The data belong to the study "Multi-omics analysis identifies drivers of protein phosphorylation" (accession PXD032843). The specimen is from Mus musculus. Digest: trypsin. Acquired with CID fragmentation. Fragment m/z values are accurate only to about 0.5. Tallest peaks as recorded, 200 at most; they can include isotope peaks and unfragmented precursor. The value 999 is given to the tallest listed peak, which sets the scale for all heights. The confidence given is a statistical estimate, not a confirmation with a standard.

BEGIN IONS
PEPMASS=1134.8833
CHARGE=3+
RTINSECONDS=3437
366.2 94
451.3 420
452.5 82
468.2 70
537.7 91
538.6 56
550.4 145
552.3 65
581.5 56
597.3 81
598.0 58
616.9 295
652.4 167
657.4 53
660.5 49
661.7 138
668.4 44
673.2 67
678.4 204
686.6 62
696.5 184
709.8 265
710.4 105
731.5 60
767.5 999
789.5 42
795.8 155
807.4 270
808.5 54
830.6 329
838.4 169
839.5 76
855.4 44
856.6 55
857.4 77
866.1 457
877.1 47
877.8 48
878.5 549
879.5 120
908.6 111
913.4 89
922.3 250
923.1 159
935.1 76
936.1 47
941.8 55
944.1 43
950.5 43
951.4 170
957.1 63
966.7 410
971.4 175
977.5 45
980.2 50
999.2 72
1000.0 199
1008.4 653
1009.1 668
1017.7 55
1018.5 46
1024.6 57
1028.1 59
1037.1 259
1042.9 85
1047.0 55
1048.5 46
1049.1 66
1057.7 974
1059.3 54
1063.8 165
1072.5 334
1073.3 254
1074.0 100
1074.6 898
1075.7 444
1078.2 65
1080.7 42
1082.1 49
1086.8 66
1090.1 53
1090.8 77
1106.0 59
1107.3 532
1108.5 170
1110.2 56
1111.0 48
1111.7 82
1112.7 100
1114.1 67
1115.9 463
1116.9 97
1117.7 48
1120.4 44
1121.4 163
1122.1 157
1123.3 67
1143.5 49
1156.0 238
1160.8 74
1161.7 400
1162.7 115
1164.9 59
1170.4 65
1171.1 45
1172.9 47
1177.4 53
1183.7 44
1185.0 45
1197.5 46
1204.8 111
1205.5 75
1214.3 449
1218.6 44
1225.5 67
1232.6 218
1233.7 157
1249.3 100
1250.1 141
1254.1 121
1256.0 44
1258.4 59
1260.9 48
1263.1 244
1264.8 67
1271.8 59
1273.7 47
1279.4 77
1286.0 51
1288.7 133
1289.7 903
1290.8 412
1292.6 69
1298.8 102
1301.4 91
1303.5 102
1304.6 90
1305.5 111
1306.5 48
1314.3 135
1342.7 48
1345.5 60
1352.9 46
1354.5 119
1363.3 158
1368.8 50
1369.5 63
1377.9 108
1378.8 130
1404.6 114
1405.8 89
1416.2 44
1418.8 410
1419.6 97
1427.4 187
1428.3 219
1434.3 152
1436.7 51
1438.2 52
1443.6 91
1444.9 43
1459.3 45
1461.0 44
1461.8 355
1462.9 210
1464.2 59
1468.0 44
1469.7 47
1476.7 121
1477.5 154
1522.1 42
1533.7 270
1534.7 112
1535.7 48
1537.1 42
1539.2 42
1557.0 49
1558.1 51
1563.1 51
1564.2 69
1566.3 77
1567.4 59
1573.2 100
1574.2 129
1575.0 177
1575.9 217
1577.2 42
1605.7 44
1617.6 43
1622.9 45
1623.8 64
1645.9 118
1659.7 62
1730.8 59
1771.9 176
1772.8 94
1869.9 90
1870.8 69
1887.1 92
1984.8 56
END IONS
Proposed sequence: [TMTpro]-YEVAAQHEADDGS[Phospho]ALGDGASPVAEQVK[TMTpro]
Estimated probability: 99%
Alternative assignments: none
Precursor error: +0.2 ppm | Matched intensity: 57% | Backbone bonds with an ion: 20 of 26 | Residues whose order the peaks leave open: Q6-A9, G12-S13, G18-A19
Annotated peaks:
767.5 → b11(2+) or b4
1057.7 → b17(2+)
1289.7 → y10
1074.6 → y7
1008.4 → b17-98(2+)
878.5 → y5
1115.9 → b20-98(2+)
866.1 → b14-98(2+)
1214.3 → b22-98(2+)
1075.7 → y7+i
451.3 → y1
1290.8 → y10+i
1161.7 → y8
1461.8 → y12
1072.5 → b19-98(2+)
830.6 → b13-98(2+)
616.9 → b8(2+) or y9(2+)
1533.7 → b11
807.4 → y4
709.8 → b10(2+)
1037.1 → b18-98(2+) or y19-98(2+)
922.3 → b15-98(2+)
1263.1 → b22(2+)
1156.0 → b20-18(2+)
1232.6 → b8 or y9
1575.9 → y13+i
1462.9 → y12+i
678.4 → y3 or b3-18
1000.0 → b16(2+)
1427.4 → b25(2+)
696.5 → b3
1575.0 → y13
1771.9 → y16-98
971.4 → b15(2+)
838.4 → b5
652.4 → b9(2+)
1121.4 → b19(2+)
1363.3 → b24(2+)
550.4 → y2
1250.1 → b23-98(2+)
1314.3 → b24-98(2+)
1254.1 → b22-18(2+)
1476.7 → b26(2+)
1645.9 → y14
1162.7 → y8+i
1404.6 → y11
1534.7 → b11+i
1298.8 → b23(2+)
1772.8 → y16-98+i
1869.9 → y16
452.5 → y1+i
597.3 → b2
839.5 → b5+i
468.2 → b1
1870.8 → y16+i
1659.7 → b13-98
1730.8 → b14-98
808.5 → y4+i
660.5 → y3-18
977.5 → y6
668.4 → a3
944.1 → y17-98(2+)
789.5 → y4-18